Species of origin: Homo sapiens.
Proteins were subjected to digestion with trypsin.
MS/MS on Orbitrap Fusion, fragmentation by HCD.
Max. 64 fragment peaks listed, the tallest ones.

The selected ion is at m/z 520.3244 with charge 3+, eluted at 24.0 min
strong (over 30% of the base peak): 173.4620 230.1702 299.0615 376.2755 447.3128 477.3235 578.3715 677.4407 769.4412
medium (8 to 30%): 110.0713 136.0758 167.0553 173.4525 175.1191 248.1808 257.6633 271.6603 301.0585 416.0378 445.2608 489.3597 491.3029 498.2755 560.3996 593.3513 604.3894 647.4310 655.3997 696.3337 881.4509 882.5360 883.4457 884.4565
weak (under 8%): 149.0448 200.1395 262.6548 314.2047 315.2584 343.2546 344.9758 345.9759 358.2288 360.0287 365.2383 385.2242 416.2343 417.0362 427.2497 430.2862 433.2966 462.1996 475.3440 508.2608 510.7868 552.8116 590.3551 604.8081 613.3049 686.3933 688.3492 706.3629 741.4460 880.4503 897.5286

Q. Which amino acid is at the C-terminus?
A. Lysine (K)

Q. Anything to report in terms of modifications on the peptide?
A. Yes. Modification(s): a TMT 6/10/11-plex tag on the N-terminus and a TMT 6/10/11-plex tag on K10.

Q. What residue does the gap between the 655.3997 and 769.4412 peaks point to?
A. The observed gap, 114.0415, agrees with the residue mass of asparagine (N), 114.0429.

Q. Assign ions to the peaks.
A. 230.17 -> intact tag | 358.23 -> b1 | 376.28 -> y1 | 427.25 -> b2-H2O | 445.26 -> b2 | 477.32 -> y2 | 578.37 -> y3 | 655.40 -> b4 | 677.44 -> y4 | 741.45 -> a5 | 769.44 -> b5

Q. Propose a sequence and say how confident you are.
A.
1) [TMT6plex]-QSPINIVTTK[TMT6plex], very high

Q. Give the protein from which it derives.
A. Carbonic anhydrase 4 (CA4, P22748), residues 51 to 60.